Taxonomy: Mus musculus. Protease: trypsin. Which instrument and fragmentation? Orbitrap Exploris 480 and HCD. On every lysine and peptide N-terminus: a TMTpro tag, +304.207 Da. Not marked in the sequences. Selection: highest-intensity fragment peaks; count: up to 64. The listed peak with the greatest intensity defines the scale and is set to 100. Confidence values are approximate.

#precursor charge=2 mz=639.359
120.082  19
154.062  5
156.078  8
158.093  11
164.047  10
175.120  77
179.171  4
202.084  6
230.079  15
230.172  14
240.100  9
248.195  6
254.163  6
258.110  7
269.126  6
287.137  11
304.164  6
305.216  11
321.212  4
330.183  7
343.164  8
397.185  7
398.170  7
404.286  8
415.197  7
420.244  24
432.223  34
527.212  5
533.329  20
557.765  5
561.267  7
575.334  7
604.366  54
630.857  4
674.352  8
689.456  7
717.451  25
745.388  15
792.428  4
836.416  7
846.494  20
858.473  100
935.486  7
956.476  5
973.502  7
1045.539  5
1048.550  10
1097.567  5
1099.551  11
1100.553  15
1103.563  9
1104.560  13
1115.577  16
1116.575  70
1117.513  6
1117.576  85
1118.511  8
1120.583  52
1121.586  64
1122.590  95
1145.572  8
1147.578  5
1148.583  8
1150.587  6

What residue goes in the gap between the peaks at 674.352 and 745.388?
Gap of 71.036 observed, consistent with residue mass 71.037 for alanine (A).

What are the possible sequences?
DIAIEQER (99%)

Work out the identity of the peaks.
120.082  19 [?]
154.062  5 [?]
156.078  8 [?]
158.093  11 [y(1)-NH3]
164.047  10 [?]
175.120  77 [y(1)]
179.171  4 [?]
202.084  6 [?]
230.079  15 [?]
230.172  14 [?]
240.100  9 [?]
248.195  6 [?]
254.163  6 [?]
258.110  7 [?]
269.126  6 [?]
287.137  11 [y(2)-NH3]
304.164  6 [y(2)]
305.216  11 [cleaved tag]
321.212  4 [?]
330.183  7 [?]
343.164  8 [?]
397.185  7 [?]
398.170  7 [?]
404.286  8 [?]
415.197  7 [y(3)-NH3]
420.244  24 [b(1)]
432.223  34 [y(3)]
527.212  5 [?]
533.329  20 [b(2)]
557.765  5 [?]
561.267  7 [y(4)]
575.334  7 [?]
604.366  54 [b(3)]
630.857  4 [?]
674.352  8 [y(5)]
689.456  7 [a(4)]
717.451  25 [b(4)]
745.388  15 [y(6)]
792.428  4 [?]
836.416  7 [?]
846.494  20 [b(5)]
858.473  100 [y(7)]
935.486  7 [?]
956.476  5 [?]
973.502  7 [?]
1045.539  5 [?]
1048.550  10 [?]
1097.567  5 [?]
1099.551  11 [?]
1100.553  15 [?]
1103.563  9 [?]
1104.560  13 [?]
1115.577  16 [?]
1116.575  70 [?]
1117.513  6 [?]
1117.576  85 [?]
1118.511  8 [?]
1120.583  52 [?]
1121.586  64 [?]
1122.590  95 [?]
1145.572  8 [?]
1147.578  5 [?]
1148.583  8 [?]
1150.587  6 [?]

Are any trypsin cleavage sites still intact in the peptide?
Count: 0.

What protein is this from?
Protein-tyrosine kinase 2-beta (Ptk2b, Q9QVP9), residues 688 to 695.

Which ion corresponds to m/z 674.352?
The peak at m/z 674.352 is assigned to y(5), which represents the last 5 residues (IEQER), charge 1+.